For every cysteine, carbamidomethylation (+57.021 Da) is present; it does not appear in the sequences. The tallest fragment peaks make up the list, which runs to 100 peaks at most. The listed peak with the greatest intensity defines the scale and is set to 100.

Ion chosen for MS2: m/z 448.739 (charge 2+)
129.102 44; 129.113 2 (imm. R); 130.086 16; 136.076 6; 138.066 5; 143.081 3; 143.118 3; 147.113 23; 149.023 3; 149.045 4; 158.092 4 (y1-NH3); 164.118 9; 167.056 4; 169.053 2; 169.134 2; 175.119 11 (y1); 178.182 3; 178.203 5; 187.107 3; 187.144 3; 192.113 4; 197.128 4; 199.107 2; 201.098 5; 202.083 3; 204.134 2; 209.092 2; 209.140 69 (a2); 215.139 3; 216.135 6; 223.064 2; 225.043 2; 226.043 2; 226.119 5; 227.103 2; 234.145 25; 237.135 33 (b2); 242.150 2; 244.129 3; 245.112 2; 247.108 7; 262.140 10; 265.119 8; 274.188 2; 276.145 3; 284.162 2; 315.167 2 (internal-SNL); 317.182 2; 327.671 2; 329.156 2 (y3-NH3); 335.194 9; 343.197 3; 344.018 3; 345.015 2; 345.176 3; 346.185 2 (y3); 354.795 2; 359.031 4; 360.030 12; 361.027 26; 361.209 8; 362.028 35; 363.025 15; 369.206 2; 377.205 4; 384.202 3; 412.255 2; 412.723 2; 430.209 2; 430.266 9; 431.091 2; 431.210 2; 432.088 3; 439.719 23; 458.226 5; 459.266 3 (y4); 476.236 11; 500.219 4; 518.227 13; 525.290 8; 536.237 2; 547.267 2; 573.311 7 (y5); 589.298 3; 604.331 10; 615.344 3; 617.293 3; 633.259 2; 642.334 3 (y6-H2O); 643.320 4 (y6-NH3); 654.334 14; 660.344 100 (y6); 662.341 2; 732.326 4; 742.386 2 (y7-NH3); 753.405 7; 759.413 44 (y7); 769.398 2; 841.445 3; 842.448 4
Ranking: {"HVSNLNGR": 0.99}
Modified residues: none
Monoisotopic mass: 895.4624 Da
Bonds covered: 6 of 7
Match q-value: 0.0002
Protein's organism: Homo sapiens

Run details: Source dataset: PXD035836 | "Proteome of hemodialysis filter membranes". Origin (species): Homo sapiens. Sample conditions: material: hemodialysis membrane eluate; clinical group: end stage renal disease; treatment: hemodialysis; extract: chaotropic buffer elution; method: Orbitrap Fusion Lumos. Protease used: trypsin. Ion dissociation was performed by HCD.